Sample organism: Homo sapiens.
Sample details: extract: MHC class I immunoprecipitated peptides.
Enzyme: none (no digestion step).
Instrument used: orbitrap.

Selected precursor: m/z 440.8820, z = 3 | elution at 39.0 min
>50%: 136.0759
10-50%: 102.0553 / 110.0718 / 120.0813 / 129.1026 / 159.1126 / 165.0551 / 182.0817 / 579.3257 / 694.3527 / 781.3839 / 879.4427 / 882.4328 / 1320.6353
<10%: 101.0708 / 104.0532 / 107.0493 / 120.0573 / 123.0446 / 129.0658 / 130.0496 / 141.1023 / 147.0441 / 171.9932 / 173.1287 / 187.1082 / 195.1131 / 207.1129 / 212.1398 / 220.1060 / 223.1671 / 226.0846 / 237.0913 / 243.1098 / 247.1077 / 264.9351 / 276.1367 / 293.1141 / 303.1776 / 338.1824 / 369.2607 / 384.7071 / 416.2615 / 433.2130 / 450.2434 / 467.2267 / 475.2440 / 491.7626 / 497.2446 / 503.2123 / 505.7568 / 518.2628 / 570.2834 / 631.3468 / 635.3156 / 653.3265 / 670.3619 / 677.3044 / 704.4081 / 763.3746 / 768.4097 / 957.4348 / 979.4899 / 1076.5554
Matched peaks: 182.0817 -> y1, 276.1367 -> b2, 195.1131 -> b3++, 518.2628 -> b4, 631.3468 -> b5, 768.4097 -> b6, 384.7071 -> b6++, 882.4328 -> b7, 505.7568 -> b8++, 570.2834 -> b9++, 293.1141 -> y2-H2O, 212.1398 -> b2-CH4SO, 704.4081 -> b6-CH4SO, 433.2130 -> b7-NH3++, 497.2446 -> b8-NH3++, 101.0708 -> imm Q, 102.0553 -> imm E, 104.0532 -> imm M, 110.0718 -> imm H, 136.0759 -> imm Y
Sequences that fit:
#1 KM[Oxidation]IELHNQEY, probability 0.99
Modified residues: oxidation on M2
Chemical formula: C57H89N15O19S
Precursor error: +4.7 ppm
From protein: Procathepsin L (CTSL, P07711)
Location: 57-66